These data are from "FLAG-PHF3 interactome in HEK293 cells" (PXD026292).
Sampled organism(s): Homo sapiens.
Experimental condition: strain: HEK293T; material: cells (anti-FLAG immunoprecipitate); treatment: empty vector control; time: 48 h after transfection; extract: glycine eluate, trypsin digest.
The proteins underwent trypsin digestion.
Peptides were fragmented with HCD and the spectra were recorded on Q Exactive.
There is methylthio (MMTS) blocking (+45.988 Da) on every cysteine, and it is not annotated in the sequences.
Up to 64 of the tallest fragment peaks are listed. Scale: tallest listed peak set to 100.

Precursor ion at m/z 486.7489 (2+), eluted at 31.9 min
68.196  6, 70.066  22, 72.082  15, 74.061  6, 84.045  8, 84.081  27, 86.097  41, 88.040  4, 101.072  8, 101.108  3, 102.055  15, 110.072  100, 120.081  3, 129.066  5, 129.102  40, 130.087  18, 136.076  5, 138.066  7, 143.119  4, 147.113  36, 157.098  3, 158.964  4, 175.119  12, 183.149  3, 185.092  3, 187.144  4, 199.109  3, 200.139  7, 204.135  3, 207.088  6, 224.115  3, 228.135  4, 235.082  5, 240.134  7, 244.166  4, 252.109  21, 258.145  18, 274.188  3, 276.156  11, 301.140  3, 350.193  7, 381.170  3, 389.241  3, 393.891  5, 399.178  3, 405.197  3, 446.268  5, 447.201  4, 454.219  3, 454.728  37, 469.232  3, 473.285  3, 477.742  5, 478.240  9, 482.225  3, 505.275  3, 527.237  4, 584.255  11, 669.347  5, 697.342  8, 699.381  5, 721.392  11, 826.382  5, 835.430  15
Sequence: HNFQGIEK - confident
Modified residues: none
Formula: C43H65N13O13
Monoisotopic mass: 971.4825 Da
Explained intensity: 67%
Backbone bonds with an ion: 7 of 7
Protein: Exocyst complex component 2 (EXOC2, Q96KP1)
Location: 736-743
Organism: Homo sapiens
Residues the ladder does not order: none
Explained peaks:
E-H2O immonium: 84.045
K-NH3 immonium: 84.081
L/I immonium: 86.097
Q immonium: 101.072
K immonium: 101.108
E immonium: 102.055
H immonium: 110.072
F immonium: 120.081
y1-H2O: 129.102
y1-NH3: 130.087
y1: 147.113
a2: 224.115
b2-NH3: 235.082
b2: 252.109
y2-H2O: 258.145
y2: 276.156
b3-H2O: 381.170
y3: 389.241
b3: 399.178
int. NFQG: 447.201
p-H2O 2+: 477.742
p-NH3 2+: 478.240
b4: 527.237
b5: 584.255
a6: 669.347
b6: 697.342
y6: 721.392
b7: 826.382
y7: 835.430